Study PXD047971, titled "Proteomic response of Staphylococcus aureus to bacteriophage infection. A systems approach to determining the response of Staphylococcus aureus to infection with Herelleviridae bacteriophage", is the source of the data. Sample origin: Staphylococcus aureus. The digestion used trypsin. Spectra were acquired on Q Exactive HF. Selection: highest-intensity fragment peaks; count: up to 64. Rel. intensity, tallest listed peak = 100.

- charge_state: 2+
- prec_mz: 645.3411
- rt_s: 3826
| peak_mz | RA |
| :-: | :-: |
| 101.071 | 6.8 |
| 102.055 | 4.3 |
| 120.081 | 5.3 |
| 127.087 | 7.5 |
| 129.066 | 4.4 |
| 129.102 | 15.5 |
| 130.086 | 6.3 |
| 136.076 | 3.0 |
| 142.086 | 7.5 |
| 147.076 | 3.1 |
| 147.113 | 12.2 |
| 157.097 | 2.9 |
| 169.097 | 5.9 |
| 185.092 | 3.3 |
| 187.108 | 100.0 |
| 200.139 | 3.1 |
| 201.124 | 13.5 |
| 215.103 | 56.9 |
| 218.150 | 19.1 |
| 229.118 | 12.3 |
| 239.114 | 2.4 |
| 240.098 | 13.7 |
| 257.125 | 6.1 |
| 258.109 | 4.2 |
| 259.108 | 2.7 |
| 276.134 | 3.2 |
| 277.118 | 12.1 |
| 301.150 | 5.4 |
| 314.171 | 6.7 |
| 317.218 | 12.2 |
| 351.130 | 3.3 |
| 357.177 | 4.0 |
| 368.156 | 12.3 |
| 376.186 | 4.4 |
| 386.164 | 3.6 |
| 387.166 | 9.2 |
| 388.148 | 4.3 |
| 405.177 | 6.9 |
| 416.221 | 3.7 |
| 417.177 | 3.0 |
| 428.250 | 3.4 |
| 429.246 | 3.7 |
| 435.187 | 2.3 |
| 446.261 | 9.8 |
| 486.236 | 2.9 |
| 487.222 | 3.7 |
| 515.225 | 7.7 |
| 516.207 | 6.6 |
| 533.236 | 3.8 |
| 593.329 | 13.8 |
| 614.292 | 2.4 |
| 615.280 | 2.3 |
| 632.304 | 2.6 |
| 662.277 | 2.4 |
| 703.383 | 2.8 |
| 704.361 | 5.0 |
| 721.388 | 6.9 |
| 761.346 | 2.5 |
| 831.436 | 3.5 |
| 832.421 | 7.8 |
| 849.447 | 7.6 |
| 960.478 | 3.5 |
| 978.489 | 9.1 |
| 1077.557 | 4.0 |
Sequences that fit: not identified
Measured neutral mass: 1288.668 Da